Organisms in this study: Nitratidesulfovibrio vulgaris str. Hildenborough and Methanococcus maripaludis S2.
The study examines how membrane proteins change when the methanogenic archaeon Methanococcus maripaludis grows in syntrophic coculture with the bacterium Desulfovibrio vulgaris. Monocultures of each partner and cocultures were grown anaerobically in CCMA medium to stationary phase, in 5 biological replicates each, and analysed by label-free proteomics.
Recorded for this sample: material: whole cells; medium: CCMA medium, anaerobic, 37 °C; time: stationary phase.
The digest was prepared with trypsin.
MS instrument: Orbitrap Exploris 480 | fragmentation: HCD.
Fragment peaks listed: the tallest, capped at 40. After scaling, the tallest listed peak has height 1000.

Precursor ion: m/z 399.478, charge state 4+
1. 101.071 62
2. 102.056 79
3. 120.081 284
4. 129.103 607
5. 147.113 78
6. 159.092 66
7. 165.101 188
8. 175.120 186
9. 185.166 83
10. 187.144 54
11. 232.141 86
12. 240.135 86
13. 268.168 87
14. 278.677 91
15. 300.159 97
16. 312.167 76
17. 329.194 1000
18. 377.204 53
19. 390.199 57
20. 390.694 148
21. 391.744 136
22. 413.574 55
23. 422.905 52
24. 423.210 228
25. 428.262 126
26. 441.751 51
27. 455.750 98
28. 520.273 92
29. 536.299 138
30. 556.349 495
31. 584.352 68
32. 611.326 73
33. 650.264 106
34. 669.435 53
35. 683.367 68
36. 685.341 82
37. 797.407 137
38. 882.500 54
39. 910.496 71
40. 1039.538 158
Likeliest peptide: ERHIFNLEKVPGR
Probability correct: 0.99
Not ruled out: n/a
Modifications: none | Formula: C71H115N23O19 | Calculated mass: 1593.8740 Da | Explained intensity: 57% | Cleavages seen: 10 of 12 | Organism: Methanococcus maripaludis | Order not shown by the fragments: E1-H3
Explained peaks: 102.06 is a1, 120.08 is immonium F, 165.10 is y3²⁺, 175.12 is y1, 232.14 is y2, 312.17 is y3-NH3, 329.19 is y3, 390.20 is b6-H2O²⁺, 390.69 is b6-NH3²⁺, 422.91 is b10³⁺, 423.21 is b3, 428.26 is y4, 455.75 is b7²⁺, 520.27 is b8²⁺, 536.30 is b4, 683.37 is b5, 797.41 is b6, 882.50 is a7, 910.50 is b7, 1039.54 is b8